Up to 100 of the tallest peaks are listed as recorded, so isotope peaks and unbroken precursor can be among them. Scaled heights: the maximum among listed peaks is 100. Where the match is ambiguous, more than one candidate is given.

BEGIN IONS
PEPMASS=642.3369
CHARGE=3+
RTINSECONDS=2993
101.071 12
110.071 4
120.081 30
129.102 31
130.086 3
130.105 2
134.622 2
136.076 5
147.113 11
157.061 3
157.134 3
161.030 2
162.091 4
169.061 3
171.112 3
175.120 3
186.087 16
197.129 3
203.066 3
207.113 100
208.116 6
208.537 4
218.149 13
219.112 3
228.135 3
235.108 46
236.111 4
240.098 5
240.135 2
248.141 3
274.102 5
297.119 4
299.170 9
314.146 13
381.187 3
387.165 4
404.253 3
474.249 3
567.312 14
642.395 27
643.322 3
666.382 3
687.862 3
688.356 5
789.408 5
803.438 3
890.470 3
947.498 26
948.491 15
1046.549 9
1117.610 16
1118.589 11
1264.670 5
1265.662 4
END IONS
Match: SFIGQQFAVGSHVYSVAK, probability 99%
Elemental formula: C89H133N23O25; Calculated mass: 1923.9843 Da; Mass error: +2.4 ppm; Explained intensity: 79%; Backbone bonds with an ion: 13 of 17; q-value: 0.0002; Protein: Phosphoglucomutase-like protein 5 (PGM5, Q15124); Protein's organism: Homo sapiens
Ions assigned:
101.071: imm. Q
110.071: imm. H
120.081: imm. F
129.102: y_1-H2O
130.086: y_1-NH3
130.105: y_1-H2O isotope
136.076: imm. Y
147.113: y_1
171.112: IG internal
186.087: GQ internal
207.113: a_2
208.116: a_2 isotope
218.149: y_2
219.112: FA internal
228.135: AVG internal
235.108: b_2
236.111: b_2 isotope
299.170: IGQ internal
314.146: GQQ internal
381.187: VGSH internal
404.253: y_4
474.249: y_9^2+
567.312: y_5
666.382: y_6
687.862: y_13-H2O^2+
688.356: y_13-NH3^2+
789.408: y_15^2+
803.438: y_7
890.470: y_8
947.498: y_9
1046.549: y_10
1117.610: y_11
1264.670: y_12

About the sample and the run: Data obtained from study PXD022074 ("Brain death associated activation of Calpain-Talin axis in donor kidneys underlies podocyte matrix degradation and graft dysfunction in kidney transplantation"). Derived from Homo sapiens. Sample details: run type: fraction series; material: kidney cortex biopsy, pooled; fraction: gel slice 12. The protease used was trypsin. The mass spectrometer was Q Exactive HF.